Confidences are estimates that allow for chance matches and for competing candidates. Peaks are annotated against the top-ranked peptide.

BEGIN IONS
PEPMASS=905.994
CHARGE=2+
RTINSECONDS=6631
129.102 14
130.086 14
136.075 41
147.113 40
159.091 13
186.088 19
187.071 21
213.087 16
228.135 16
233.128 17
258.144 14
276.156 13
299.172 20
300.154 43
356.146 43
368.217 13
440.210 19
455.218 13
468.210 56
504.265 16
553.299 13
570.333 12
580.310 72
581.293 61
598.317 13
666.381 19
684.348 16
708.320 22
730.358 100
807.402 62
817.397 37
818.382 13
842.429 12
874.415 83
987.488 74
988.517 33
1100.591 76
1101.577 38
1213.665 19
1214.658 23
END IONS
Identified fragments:
y(1)+ +K 147.113
y(2)+ +E 276.156
y(4)+ +EV 504.265
y(6)+ +PE 730.358
y(7)+ +S 817.397
y(8)+ +G 874.415
y(9)+ +L 987.488
y(10)+ +I 1100.591
y(11)+ +I 1213.665
b(2)+ +EG 187.071
b(3)+ +L 300.154
b(6)+ +ANL 598.317
y(1)-H2O+ 129.102
y(1)-NH3+ 130.086
y(2)-H2O+ 258.144
b(5)-NH3+ 468.210
b(6)-H2O+ 580.310
b(6)-NH3+ 581.293
internal-AN 186.088
internal-NL 228.135
internal-LAN 299.172
internal-PEE 356.146
Match: EGLANLIILGSPEEVEK (high, 99%)
PTMs: none | Chemical formula: C80H135N19O28 | Calculated monoisotopic mass: 1809.9724 Da | Backbone bonds with an ion: 11 of 16 | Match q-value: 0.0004 | Observed mass: 1809.973 Da

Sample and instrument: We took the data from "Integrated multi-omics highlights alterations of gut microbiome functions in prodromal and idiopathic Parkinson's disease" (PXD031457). Recorded for this sample: organism: human gut metagenome; material: feces. Digest: trypsin. Spectra were acquired on Q Exactive HF.